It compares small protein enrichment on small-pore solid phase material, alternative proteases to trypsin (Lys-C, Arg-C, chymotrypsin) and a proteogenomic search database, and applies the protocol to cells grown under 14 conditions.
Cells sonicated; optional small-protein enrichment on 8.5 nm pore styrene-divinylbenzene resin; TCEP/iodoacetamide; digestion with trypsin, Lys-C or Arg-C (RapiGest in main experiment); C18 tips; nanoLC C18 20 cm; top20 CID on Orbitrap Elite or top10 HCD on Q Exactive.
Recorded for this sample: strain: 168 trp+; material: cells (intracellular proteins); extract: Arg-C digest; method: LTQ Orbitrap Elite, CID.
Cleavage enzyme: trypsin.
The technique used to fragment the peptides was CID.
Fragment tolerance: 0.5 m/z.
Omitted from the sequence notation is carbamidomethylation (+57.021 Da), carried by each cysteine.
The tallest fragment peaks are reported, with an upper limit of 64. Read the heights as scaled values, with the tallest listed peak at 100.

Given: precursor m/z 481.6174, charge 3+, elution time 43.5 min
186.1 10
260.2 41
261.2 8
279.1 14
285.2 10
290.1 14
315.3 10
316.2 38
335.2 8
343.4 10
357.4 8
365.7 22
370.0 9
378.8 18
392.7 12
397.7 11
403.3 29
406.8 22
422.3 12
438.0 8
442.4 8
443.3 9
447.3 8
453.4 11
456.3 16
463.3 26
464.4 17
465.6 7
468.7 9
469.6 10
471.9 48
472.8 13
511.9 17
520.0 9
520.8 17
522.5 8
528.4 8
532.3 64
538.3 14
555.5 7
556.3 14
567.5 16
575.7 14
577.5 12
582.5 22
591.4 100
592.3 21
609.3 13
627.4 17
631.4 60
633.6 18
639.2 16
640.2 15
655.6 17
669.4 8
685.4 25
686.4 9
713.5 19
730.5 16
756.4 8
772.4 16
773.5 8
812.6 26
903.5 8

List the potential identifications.
GKTLSLLVVELDR
Reliability: probable, 90%

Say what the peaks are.
y2 at 290.1, y3 at 403.3, y4 at 532.3, y5 at 631.4, y5^2+ at 316.2, y6 at 730.5, y6^2+ at 365.7, y7^2+ at 422.3, y9^2+ at 522.5, b2 at 186.1, b7 at 713.5, b8 at 812.6, b8^2+ at 406.8, b9^2+ at 456.3, b10^2+ at 520.8, b11^2+ at 577.5, b10-18^2+ at 511.9

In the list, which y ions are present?
y2, y3, y4, y5, y6, y7 and y9.

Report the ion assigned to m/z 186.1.
What appears at m/z 186.1 is b2, namely the first 2 residues (GK), charge 1+.